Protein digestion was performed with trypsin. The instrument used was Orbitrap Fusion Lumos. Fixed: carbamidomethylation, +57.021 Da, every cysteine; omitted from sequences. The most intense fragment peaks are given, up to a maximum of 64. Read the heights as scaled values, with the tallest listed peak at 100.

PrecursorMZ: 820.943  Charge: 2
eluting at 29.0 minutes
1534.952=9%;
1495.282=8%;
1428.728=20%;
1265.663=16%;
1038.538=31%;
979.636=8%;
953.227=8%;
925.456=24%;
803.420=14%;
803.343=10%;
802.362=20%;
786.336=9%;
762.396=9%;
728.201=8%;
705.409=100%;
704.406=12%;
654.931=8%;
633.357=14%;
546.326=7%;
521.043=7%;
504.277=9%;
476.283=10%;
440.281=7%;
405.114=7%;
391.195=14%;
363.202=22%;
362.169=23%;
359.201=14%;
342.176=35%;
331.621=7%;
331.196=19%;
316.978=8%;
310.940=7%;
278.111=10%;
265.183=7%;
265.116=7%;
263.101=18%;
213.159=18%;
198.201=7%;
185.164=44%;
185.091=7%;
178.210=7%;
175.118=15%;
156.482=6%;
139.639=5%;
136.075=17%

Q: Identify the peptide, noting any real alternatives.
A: {"IVYGGILYESSKPSK": "very strong"}

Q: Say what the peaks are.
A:
136.075 imm. Y
185.164 a_2
213.159 b_2
278.111 internal YGG
331.196 y_3
391.195 internal YGGI
546.326 y_5
633.357 y_6
762.396 y_7
925.456 y_8
1038.538 y_9
1265.663 y_12
1428.728 y_13

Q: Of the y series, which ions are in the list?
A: y3, y5, y6, y7, y8, y9, y12 and y13.